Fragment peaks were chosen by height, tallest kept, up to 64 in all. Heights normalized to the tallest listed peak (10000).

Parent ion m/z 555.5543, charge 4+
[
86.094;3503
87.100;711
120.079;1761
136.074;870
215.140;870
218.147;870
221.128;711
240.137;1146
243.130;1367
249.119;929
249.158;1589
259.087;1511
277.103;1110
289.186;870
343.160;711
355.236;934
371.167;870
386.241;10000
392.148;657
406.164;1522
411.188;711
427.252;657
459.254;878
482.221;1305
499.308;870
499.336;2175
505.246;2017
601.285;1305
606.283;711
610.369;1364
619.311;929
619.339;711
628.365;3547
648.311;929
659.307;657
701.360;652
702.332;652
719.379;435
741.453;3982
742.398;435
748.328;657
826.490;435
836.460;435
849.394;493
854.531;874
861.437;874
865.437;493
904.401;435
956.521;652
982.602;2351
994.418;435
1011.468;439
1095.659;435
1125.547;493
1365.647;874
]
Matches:
1. LYNNITFEELGALLEIPAAK	99%
Modified residues: none | Chemical formula: C103H163N23O31 | Explained intensity: 55% | Protein match: COP9 signalosome complex subunit 4 (COPS4, Q9BT78) | Protein's organism: Homo sapiens | Residues whose order the peaks leave open: L1-N4, I5-T6, F7-E9, G11-A12, E15-I16, A19-K20
Peaks accounted for: 218.147 [y2] | 289.186 [y3] | 386.241 [y4] | 628.365 [y6] | 741.453 [y7] | 854.531 [y8] | 982.602 [y10] | 1095.659 [y11] | 505.246 [b4] | 719.379 [b6] | 1365.647 [b12] | 742.398 [y14-17^2] | 701.360 [b6-18] | 249.158 [a2] | 215.140 [int. IT] | 355.236 [int. LGAL] | 427.252 [int. ALLE] | 86.094 [immonium L/I] | 120.079 [immonium F] | 136.074 [immonium Y]

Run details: Sample origin: Homo sapiens. Sample details: material: induced pluripotent stem cells; strain: 32R1-P32. The proteins were cleaved with trypsin. The spectra were recorded on TripleTOF 5600.